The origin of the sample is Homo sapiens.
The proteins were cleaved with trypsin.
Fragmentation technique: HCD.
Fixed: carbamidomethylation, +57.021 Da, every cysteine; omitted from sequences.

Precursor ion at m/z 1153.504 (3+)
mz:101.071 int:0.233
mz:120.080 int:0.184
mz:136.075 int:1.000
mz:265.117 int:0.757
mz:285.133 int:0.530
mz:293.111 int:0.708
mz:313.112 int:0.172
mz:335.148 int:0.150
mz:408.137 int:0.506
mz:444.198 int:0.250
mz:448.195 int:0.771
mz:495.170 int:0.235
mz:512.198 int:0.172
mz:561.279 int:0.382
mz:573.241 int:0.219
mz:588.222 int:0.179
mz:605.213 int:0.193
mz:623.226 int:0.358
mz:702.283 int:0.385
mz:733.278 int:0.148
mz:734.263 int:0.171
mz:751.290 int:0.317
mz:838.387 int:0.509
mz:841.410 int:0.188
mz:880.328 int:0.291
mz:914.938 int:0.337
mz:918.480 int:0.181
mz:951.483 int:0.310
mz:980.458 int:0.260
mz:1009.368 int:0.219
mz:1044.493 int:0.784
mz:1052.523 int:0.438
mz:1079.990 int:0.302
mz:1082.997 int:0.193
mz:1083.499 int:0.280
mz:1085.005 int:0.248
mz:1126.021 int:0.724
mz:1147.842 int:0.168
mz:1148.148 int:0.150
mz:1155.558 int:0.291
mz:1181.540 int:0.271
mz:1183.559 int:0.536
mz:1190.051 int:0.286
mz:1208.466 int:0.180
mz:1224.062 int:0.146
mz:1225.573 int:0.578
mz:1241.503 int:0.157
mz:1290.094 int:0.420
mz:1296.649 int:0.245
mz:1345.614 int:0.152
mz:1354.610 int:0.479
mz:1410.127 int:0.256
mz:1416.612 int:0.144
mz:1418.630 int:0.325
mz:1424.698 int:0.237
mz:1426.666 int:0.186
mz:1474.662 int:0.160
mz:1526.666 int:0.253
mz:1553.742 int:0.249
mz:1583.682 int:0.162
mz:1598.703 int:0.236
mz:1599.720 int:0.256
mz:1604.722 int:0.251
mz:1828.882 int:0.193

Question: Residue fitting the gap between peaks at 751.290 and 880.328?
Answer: The separation is 129.038, consistent with glutamate (E) at residue mass 129.043.

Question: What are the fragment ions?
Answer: immonium Y 136.08, y17++ 1044.49, a2 265.12, y18++ 1126.02, b2 293.11, y20++ 1225.57, y9 1183.56, b3 408.14, y22++ 1354.61, y21++ 1290.09, b5 623.23, y14++ 914.94, y23++ 1418.63, b6 751.29, b7 880.33, y19++ 1190.05, y19-NH3++ 1181.54, y15++ 980.46, y23-NH3++ 1410.13, y12 1553.74, y10 1296.65, y11 1424.70, b4 495.17, immonium Q 101.07, b8 1009.37, y14 1828.88, b5-H2O 605.21, y13++ 841.41, immonium F 120.08, b10 1208.47, b6-NH3 734.26, precursor-NH3+++ 1147.84, y26++ 1583.68, y22-H2O++ 1345.61, b6-H2O 733.28

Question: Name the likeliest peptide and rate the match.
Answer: YEDSQQEEAQYGAMFQEQLM(ox)TLKEECEK, probability 90%

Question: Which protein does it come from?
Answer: Nuclear mitotic apparatus protein 1 (NUMA1, Q14980), residues 817 to 844.

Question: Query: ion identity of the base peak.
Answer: The ion immonium Y accounts for m/z 136.075: the immonium ion of tyrosine.

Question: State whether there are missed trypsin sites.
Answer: The count is 1, after K23.